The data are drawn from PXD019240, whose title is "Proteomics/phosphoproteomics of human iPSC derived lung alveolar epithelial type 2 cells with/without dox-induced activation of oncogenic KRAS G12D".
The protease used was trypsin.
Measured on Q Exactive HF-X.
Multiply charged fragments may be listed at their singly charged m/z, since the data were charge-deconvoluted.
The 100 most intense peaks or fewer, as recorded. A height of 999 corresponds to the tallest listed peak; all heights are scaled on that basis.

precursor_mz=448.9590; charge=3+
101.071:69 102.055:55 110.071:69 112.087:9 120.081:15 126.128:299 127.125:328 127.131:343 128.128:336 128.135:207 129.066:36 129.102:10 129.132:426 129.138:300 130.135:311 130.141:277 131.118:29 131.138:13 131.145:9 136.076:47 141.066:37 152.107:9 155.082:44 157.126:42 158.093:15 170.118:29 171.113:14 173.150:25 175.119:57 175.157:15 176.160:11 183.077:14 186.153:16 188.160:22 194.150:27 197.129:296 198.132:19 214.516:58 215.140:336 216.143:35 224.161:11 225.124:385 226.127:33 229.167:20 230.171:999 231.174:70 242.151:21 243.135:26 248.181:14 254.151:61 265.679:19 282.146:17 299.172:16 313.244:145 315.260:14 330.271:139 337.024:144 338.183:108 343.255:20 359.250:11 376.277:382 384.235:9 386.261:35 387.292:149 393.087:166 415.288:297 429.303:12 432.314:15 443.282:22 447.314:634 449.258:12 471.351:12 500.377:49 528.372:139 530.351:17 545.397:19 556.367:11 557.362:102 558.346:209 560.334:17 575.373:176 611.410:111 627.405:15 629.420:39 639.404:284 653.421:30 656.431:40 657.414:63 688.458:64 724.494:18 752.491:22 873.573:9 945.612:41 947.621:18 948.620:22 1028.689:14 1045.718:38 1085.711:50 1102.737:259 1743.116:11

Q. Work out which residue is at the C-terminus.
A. Lysine (K)

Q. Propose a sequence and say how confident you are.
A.
* ELGK(tmt)LQAK(tmt) (0.99)

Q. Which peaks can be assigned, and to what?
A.
- whole tag, 230.171
- y2, 447.314
- reporter ion, 129.132
- b2-H2O, 225.124
- y1, 376.277
- reporter ion, 127.131
- reporter ion, 128.128
- a2, 215.140
- reporter ion, 127.125
- reporter ion, 130.135
- reporter ion, 129.138
- reporter ion, 126.128
- GK(tmt) internal, 415.288
- b4-H2O, 639.404
- reporter ion, 130.141
- y6, 1102.737
- y3-NH3, 558.346
- reporter ion, 128.135
- y3, 575.373
- GK(tmt)-CO internal, 387.292
- LGK(tmt) internal, 528.372
- y3-H2O, 557.362
- whole tag isotope, 231.174
- imm Q, 101.071
- y4, 688.458
- b4, 657.414
- a1, 102.055
- y6-NH3, 1085.711
- GK(tmt)LQ internal, 656.431
- a4, 629.420
- y5, 1045.718
- a2 isotope, 216.143
- b2-H2O isotope, 226.127
- b2, 243.135
- precursor-NH3+++, 443.282
- b5-H2O, 752.491
- LQ internal, 242.151
- b3-H2O, 282.146
- y5-NH3, 1028.689
- LG internal, 171.113
- reporter ion, 131.138
- K(tmt)L internal, 471.351
- y2-H2O, 429.303
- y1-NH3, 359.250
- y2++, 224.161
- reporter ion, 131.145

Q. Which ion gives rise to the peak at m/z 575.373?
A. Assignment for m/z 575.373: y3, i.e. the last 3 residues (QAK), charge 1+.

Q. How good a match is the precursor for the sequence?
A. The theoretical value, m/z 448.9587, yields a relative error of +0.7 ppm.

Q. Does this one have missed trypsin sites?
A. Cleavage did not occur after K4; the total is 1.